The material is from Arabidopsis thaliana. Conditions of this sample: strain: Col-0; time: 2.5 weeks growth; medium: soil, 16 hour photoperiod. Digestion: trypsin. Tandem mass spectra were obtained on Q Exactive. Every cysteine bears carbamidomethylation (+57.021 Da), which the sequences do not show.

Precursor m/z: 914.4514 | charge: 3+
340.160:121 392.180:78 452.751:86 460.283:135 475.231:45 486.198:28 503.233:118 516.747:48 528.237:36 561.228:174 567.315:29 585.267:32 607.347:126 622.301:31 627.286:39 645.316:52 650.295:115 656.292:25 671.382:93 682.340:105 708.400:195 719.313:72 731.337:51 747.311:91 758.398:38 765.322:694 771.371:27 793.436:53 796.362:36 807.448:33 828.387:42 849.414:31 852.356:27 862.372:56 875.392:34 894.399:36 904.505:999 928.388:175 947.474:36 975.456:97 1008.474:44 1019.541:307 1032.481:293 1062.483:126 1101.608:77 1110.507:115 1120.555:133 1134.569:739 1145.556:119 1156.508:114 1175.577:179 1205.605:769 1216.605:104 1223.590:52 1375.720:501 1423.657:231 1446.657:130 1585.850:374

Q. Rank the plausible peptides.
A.
1. DLYPGGQYFDPLGLADDPVTFAELK 0.99

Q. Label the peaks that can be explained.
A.
* 340.160 = int PGGQ
* 392.180 = b3
* 460.283 = y4
* 528.237 = b5-H2O
* 567.315 = int PLGLAD
* 585.267 = b6-H2O
* 607.347 = y5
* 650.295 = int PGGQYF
* 708.400 = y6
* 731.337 = b7
* 793.436 = y15^2+
* 807.448 = y7
* 894.399 = b8
* 904.505 = y8
* 1019.541 = y9
* 1134.569 = y10
* 1156.508 = b10
* 1175.577 = y22^2+
* 1205.605 = y11
* 1375.720 = y13
* 1423.657 = b13
* 1585.850 = y15

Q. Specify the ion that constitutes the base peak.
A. The m/z 904.505 peak is y8, meaning the last 8 residues (PVTFAELK), charge 1+.

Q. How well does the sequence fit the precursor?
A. The expected m/z is 914.4497, making the error +1.9 ppm.

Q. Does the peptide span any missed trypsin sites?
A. Missed sites: 0.